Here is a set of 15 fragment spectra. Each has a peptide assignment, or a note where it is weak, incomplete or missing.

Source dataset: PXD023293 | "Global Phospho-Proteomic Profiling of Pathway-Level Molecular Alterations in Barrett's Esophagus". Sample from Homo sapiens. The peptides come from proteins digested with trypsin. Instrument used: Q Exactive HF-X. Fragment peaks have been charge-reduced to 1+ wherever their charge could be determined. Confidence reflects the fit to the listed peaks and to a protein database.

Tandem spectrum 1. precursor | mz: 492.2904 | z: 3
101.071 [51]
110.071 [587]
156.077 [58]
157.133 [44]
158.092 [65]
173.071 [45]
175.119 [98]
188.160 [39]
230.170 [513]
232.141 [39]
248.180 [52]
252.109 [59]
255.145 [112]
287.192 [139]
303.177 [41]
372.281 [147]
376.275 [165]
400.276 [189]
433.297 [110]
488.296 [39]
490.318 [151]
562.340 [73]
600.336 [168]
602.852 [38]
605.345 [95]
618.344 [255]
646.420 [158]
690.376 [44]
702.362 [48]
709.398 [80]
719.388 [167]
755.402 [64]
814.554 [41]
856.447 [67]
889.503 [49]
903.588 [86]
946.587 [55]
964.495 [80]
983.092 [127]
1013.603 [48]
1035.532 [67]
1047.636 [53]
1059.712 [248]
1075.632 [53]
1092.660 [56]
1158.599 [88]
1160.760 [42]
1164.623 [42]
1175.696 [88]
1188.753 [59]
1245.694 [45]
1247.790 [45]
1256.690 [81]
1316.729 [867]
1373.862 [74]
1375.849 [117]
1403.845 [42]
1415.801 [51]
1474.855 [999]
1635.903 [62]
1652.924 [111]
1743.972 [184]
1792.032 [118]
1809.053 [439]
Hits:
* [TMT6plex]-GK[TMT6plex]IGC[Carbamidomethyl]TQPR, probable
Peaks accounted for:
- parent, 1474.855
- cleaved tag, 230.170
- b1, 287.192
- y2-NH3, 255.145
- y1, 175.119
- y1-NH3, 158.092
- a6, 1047.636
- b6, 1075.632
- imm. Q, 101.071
- b4, 814.554

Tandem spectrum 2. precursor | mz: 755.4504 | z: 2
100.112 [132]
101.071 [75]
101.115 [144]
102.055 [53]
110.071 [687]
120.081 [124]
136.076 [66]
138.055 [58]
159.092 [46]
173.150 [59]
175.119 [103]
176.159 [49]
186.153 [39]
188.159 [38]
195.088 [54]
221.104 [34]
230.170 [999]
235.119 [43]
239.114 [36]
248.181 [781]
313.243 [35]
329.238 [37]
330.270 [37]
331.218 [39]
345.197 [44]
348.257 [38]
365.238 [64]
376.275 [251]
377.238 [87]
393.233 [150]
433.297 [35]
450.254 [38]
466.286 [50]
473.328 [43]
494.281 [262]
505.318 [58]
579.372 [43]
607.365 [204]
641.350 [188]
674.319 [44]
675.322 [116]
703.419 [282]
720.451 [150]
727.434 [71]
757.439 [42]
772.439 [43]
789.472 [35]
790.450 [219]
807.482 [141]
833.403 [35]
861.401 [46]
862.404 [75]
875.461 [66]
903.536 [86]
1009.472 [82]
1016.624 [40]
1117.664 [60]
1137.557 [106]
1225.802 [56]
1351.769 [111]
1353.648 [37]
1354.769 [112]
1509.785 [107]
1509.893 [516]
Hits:
* [TMT6plex]-YTLLSPTEK[TMT6plex], secure
Peaks accounted for:
- cleaved tag, 230.170
- parent, 1509.893
- y4, 703.419
- b2, 494.281
- y1, 376.275
- y5, 790.450
- b3, 607.365
- b1, 393.233
- b4, 720.451
- b5, 807.482
- y6, 903.536
- imm. Y, 136.076
- a1, 365.238
- y8, 1117.664
- y2, 505.318
- imm. E, 102.055
- a2, 466.286
- y5-H2O, 772.439
- a3, 579.372
- y7, 1016.624
- b5-H2O, 789.472

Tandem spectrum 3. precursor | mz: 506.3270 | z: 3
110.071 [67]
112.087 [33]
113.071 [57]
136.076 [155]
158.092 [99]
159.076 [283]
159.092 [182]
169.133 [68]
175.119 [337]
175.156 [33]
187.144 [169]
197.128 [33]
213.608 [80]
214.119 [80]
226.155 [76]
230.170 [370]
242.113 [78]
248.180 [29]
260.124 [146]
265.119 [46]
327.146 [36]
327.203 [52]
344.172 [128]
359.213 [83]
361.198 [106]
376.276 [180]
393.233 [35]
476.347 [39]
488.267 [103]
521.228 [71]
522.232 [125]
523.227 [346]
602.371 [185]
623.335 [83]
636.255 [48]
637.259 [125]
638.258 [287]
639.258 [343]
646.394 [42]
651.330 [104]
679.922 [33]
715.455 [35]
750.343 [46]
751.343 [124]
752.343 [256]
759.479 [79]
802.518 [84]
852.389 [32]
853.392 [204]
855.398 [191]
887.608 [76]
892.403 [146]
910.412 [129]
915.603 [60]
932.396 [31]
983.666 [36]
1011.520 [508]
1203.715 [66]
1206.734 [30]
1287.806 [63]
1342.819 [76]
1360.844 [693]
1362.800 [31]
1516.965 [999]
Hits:
* [TMT6plex]-SQK[TMT6plex]IPEK[TMT6plex], outside chance
* [TMT6plex]-NTK[TMT6plex]LPEK[TMT6plex], outside chance
More than one sequence is compatible with the scan.
Peaks accounted for under the best match:
- parent, 1516.965
- cleaved tag, 230.170
- y3, 602.371
- y1, 376.276
- b3, 802.518
- a4, 887.608
- b4, 915.603
- y4, 715.455

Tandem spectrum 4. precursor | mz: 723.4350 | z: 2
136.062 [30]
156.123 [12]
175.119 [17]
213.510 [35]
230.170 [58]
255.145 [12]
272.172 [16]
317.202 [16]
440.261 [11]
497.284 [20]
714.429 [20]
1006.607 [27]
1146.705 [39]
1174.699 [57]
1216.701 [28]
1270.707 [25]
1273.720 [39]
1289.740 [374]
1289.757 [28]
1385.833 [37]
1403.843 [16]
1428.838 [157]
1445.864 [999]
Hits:
* [TMT6plex]-SQFK[TMT6plex]GPAPR, probable
Peaks accounted for:
- parent, 1445.864
- cleaved tag, 230.170
- b7, 1174.699
- a7, 1146.705
- b5, 1006.607
- parent-H2O 2+, 714.429
- y5, 497.284
- y1, 175.119
- y2, 272.172
- b1, 317.202
- y2-NH3, 255.145
- y4, 440.261

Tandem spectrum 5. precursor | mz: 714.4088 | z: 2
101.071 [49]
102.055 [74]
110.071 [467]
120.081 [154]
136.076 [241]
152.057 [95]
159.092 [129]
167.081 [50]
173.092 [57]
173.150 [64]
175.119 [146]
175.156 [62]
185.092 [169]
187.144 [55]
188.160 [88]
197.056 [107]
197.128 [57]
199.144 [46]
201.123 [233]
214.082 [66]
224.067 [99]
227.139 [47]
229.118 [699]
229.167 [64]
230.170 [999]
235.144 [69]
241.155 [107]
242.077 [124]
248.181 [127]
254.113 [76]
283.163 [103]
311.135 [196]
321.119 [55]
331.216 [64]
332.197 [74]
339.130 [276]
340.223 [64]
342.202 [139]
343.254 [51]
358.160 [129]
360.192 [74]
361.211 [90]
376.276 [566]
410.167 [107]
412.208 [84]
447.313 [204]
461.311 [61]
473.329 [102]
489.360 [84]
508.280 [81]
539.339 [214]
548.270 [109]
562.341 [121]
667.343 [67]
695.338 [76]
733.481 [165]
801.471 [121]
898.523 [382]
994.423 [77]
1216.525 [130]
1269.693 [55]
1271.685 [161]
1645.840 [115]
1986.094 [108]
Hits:
* [TMT6plex]-TGC[Carbamidomethyl]FPFIK[TMT6plex], probable
Peaks accounted for:
- cleaved tag, 230.170
- y1, 376.276
- y4, 733.481
- imm. F, 120.081
- b3, 548.270
- y2, 489.360
- b4, 695.338
- a4, 667.343
- b1, 331.216

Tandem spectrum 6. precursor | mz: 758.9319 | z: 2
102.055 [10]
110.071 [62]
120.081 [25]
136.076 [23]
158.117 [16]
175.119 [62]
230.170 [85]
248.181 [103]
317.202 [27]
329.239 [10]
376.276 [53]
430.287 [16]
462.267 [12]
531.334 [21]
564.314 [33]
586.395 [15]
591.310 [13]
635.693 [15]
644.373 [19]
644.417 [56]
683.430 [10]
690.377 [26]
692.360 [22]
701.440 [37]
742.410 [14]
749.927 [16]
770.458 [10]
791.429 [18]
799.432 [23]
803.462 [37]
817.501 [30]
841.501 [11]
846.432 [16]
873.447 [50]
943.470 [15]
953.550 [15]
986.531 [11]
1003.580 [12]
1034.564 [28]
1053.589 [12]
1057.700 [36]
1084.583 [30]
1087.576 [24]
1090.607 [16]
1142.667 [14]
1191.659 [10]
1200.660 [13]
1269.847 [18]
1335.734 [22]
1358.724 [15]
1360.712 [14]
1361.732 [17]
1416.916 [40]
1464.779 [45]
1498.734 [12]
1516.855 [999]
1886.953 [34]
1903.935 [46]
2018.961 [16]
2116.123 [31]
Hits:
* [TMT6plex]-SITLPPDEIFR, probable
Peaks accounted for:
- parent, 1516.855
- cleaved tag, 230.170
- y1, 175.119
- b4, 644.417
- y7, 873.447
- y4, 564.314
- b1, 317.202
- imm. F, 120.081
- y9, 1087.576
- b3, 531.334
- b2, 430.287
- parent-H2O 2+, 749.927
- b7, 953.550
- y10, 1200.660
- y8, 986.531
- imm. E, 102.055

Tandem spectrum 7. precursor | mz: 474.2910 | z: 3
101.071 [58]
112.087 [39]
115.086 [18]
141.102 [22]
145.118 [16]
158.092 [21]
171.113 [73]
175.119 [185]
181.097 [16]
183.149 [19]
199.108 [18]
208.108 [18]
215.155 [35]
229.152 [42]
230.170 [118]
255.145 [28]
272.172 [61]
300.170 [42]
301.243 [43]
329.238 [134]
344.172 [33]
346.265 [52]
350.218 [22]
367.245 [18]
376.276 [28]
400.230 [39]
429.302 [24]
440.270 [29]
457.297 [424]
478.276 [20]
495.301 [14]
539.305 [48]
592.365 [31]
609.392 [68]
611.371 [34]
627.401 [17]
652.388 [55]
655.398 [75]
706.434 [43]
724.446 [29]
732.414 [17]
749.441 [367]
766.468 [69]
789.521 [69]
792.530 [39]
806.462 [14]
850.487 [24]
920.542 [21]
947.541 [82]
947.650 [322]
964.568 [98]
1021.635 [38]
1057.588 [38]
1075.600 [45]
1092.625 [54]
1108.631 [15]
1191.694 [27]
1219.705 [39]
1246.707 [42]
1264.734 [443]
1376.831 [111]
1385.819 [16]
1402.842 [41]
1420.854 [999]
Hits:
* [TMT6plex]-VQPTPLRQPR, secure
Peaks accounted for:
- parent, 1420.854
- b2, 457.297
- y6-NH3, 749.441
- y1, 175.119
- b1, 329.238
- cleaved tag, 230.170
- y8, 964.568
- y8-NH3, 947.541
- b4, 655.398
- y6, 766.468
- y2, 272.172
- imm. Q, 101.071
- y5-NH3, 652.388
- y9, 1092.625
- y4-NH3, 539.305
- y9-NH3, 1075.600
- a1, 301.243
- y3, 400.230
- imm. R-NH3, 112.087
- b7, 1021.635
- b2-NH3, 440.270
- y2-NH3, 255.145
- y7-NH3, 850.487
- a2, 429.302
- y1-NH3, 158.092
- int PLR, 367.245
- a4, 627.401
- int PLRQ, 495.301

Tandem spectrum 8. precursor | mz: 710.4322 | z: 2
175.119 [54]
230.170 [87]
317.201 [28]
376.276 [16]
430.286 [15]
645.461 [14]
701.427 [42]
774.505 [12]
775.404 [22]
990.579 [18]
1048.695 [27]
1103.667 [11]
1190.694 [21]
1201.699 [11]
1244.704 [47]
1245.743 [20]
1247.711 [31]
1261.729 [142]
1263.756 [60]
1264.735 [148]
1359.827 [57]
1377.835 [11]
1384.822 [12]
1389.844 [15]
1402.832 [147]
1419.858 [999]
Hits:
* [TMT6plex]-SLSEEIK[TMT6plex]R, probable
Peaks accounted for:
- parent, 1419.858
- cleaved tag, 230.170
- y1, 175.119
- parent-H2O 2+, 701.427
- b1, 317.201
- b5, 775.404
- b7, 1245.743
- y6, 990.579
- b2, 430.286
- y3, 645.461
- y4, 774.505
- y7, 1103.667

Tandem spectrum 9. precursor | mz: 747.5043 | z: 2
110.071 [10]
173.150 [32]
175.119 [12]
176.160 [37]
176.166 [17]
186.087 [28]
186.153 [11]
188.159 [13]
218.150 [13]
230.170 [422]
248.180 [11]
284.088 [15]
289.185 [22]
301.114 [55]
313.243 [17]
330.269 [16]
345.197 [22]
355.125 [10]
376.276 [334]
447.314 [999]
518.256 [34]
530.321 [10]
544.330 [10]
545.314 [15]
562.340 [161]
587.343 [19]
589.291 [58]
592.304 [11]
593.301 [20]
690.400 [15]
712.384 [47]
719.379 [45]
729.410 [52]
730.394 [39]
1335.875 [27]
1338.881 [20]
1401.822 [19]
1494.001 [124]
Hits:
* [TMT6plex]-VK[TMT6plex]FTLAK[TMT6plex], probable
Peaks accounted for:
- y2, 447.314
- cleaved tag, 230.170
- y1, 376.276
- parent, 1494.001

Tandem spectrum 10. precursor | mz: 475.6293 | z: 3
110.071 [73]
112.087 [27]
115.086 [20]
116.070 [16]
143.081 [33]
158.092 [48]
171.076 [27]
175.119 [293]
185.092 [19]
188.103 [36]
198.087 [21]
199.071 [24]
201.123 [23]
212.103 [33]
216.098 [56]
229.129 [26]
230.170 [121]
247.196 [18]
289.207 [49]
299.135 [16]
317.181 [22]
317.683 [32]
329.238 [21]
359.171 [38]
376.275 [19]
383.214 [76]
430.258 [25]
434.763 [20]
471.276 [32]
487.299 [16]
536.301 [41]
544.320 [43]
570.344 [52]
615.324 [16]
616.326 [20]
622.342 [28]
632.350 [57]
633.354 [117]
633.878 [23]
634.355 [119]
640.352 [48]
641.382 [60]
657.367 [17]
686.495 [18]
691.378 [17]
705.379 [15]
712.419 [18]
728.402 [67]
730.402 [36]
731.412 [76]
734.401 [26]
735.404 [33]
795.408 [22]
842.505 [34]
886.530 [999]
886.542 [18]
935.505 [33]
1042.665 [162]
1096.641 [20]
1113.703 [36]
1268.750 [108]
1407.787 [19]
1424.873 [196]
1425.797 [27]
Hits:
* [TMT6plex]-VK[TMT6plex]IQDAHR, probable
Peaks accounted for:
- y1, 175.119
- parent, 1424.873
- b5, 1042.665
- cleaved tag, 230.170
- y3, 383.214
- imm. H, 110.071
- y1-NH3, 158.092
- b6, 1113.703
- imm. R-NH3, 112.087
- b1, 329.238
- y7, 1096.641
- b2, 686.495

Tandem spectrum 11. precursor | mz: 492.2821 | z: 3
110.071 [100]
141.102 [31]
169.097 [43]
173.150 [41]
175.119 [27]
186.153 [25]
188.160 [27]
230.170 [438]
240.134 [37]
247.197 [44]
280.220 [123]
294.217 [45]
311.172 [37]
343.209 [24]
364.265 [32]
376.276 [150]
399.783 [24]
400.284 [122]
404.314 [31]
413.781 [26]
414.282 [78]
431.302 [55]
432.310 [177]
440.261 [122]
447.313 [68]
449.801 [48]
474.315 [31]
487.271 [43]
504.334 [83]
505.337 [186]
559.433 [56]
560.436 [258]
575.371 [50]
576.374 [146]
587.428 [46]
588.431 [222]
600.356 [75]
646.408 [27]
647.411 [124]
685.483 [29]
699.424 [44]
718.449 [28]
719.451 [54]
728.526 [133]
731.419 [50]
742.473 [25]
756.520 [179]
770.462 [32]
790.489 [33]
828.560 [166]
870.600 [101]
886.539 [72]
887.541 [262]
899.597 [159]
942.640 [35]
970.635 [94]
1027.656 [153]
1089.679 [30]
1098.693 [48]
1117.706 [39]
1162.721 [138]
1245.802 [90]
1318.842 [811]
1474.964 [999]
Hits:
* [TMT6plex]-EAGLVAQHPPAR, probable
Peaks accounted for:
- cleaved tag, 230.170
- y4, 440.261
- imm. H, 110.071
- b4, 600.356
- b5, 699.424
- b3, 487.271
- b6, 770.462
- y1, 175.119
- y3, 343.209

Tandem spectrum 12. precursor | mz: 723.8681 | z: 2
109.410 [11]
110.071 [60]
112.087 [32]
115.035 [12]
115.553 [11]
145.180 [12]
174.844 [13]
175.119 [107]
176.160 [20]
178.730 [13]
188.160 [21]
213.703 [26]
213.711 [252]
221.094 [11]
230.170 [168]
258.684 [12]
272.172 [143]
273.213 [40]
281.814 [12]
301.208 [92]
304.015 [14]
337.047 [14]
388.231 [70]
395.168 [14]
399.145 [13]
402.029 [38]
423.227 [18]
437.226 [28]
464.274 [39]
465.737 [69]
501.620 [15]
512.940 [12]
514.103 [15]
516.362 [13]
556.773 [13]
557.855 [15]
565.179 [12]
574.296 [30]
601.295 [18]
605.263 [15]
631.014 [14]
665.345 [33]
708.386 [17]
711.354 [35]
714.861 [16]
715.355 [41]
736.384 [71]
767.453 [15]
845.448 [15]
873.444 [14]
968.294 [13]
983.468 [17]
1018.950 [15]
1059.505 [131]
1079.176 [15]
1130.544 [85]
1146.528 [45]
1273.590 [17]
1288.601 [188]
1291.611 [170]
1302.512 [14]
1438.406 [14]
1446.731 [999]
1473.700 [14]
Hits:
* [TMT6plex]-AYSNAHGEAAAR, secure
Peaks accounted for:
- parent, 1446.731
- cleaved tag, 230.170
- b8, 1059.505
- y1, 175.119
- b1, 301.208
- b9, 1130.544
- b5, 736.384
- y4, 388.231
- b7 2+, 465.737
- imm. H, 110.071
- y11, 1146.528
- parent-NH3 2+, 715.355
- a1, 273.213
- b2, 464.274
- y7, 711.354
- b4, 665.345
- imm. R-NH3, 112.087
- y6, 574.296
- b6 2+, 437.226
- b10 2+, 601.295
- y10, 983.468
- a5, 708.386
- parent-H2O 2+, 714.861
- a6, 845.448
- int AHGE, 395.168
- b6, 873.444
- b9-H2O 2+, 556.773

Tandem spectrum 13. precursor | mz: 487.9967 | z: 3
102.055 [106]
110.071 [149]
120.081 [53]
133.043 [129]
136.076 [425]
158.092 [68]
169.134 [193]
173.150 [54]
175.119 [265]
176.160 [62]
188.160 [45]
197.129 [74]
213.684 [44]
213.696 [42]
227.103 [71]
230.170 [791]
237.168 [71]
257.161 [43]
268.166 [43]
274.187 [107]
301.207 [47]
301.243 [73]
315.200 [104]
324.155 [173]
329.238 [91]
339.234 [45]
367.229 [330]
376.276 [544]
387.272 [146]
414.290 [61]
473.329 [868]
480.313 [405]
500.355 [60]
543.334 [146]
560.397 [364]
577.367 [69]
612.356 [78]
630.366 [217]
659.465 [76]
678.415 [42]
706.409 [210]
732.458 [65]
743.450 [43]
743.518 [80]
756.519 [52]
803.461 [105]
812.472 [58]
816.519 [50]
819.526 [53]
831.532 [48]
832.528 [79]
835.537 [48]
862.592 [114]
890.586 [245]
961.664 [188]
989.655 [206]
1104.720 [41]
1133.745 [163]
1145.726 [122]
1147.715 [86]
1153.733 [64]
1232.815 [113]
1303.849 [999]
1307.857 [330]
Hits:
* [TMT6plex]-VGK[TMT6plex]FVPK[TMT6plex], probable
Peaks accounted for:
- y2, 473.329
- cleaved tag, 230.170
- y1, 376.276
- b4, 890.586
- b5, 989.655
- a5, 961.664
- y6, 1133.745
- a4, 862.592
- b1, 329.238
- b3, 743.518
- a1, 301.243
- y2 2+, 237.168
- imm. F, 120.081

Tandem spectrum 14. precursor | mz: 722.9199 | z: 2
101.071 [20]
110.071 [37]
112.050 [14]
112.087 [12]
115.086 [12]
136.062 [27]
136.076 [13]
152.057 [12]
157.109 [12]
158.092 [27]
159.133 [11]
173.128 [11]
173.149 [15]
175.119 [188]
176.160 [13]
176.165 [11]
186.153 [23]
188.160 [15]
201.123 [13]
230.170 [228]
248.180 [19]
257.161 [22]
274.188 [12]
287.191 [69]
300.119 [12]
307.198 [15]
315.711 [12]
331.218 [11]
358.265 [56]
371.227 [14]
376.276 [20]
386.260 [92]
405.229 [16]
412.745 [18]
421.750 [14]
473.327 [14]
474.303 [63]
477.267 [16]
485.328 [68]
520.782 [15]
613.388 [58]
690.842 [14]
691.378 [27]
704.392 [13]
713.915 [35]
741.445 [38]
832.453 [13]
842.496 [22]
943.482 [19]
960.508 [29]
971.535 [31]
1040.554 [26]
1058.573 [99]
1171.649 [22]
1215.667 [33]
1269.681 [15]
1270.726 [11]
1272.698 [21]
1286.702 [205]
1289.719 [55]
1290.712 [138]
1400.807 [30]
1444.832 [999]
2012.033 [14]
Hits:
* [TMT6plex]-GVVQQTESLVR, secure
Peaks accounted for:
- parent, 1444.832
- cleaved tag, 230.170
- y1, 175.119
- b8, 1058.573
- b2, 386.260
- b1, 287.191
- b3, 485.328
- y4, 474.303
- b4, 613.388
- a2, 358.265
- b5, 741.445
- parent-H2O 2+, 713.915
- b7, 971.535
- y8, 960.508
- y1-NH3, 158.092
- b8-H2O, 1040.554
- y2-NH3, 257.161
- b6, 842.496
- b9, 1171.649
- imm. Q, 101.071
- y8-NH3, 943.482
- y6, 704.392
- y7, 832.453
- imm. R-NH3, 112.087
- y2, 274.188
- y1-H2O, 157.109
- b10, 1270.726

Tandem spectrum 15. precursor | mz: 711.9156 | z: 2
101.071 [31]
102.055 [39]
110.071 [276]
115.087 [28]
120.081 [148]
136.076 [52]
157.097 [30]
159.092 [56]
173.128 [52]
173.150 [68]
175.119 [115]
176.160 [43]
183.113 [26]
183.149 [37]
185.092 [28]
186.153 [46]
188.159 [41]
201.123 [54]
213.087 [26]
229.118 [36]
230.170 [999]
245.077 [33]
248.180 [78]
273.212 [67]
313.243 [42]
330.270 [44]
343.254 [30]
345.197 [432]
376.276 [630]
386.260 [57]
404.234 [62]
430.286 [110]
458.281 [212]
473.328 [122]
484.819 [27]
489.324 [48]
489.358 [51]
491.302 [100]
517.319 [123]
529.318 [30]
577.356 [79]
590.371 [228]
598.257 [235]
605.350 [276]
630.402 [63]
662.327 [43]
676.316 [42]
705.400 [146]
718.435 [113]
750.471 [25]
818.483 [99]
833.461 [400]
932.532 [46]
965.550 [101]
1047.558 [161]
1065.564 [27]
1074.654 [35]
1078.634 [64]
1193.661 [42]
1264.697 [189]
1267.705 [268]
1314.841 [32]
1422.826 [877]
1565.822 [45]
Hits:
* [TMT6plex]-DLFLDVDK[TMT6plex], secure
Peaks accounted for:
- cleaved tag, 230.170
- parent, 1422.826
- y1, 376.276
- b1, 345.197
- b5, 833.461
- b3, 605.350
- y3, 590.371
- b2, 458.281
- b7, 1047.558
- imm. F, 120.081
- y4, 705.400
- b4, 718.435
- a2, 430.286
- y6, 965.550
- y2, 491.302
- y5, 818.483
- a3, 577.356
- y7, 1078.634
- int LD-CO, 201.123
- b6, 932.532
- int LD, 229.118